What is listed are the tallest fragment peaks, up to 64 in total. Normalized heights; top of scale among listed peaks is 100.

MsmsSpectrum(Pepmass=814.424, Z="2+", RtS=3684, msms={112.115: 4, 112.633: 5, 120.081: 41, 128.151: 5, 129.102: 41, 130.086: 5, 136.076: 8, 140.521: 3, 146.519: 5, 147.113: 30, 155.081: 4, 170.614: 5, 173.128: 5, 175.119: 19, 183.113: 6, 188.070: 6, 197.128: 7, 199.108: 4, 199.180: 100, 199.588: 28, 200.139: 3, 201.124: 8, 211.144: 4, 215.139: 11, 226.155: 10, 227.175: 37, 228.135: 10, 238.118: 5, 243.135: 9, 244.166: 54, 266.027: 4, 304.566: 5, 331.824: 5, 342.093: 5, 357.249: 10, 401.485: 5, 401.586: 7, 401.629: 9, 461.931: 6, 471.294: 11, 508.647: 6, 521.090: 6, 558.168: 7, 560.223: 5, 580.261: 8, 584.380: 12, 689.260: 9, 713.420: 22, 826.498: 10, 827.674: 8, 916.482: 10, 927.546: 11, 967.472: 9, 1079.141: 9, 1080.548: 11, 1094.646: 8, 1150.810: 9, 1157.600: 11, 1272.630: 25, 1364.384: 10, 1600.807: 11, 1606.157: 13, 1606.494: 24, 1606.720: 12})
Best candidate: LLEDDDTLELNLPK
Certainty: almost certain
Lower-ranked matches: none
Formula: C71H118N16O27
Monoisotopic mass: 1626.8352 Da
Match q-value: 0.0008
Residues the ladder does not order: none
Peak identities:
mz,ion
147.113,y1
244.166,y2
357.249,y3
471.294,y4
584.380,y5
713.420,y6
826.498,y7
927.546,y8
1157.600,y10
1272.630,y11
227.175,b2
129.102,y1-H2O
130.086,y1-NH3
226.155,y2-H2O
199.180,a2
197.128,int TL-H2O
200.139,int LN-CO
211.144,int LP
215.139,int TL
228.135,int LN
243.135,int LE

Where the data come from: The sample derives from Schistosoma mansoni. Recorded for this sample: material: esophageal fragment; time: adult, 45 days after mouse infection. Digestion: trypsin.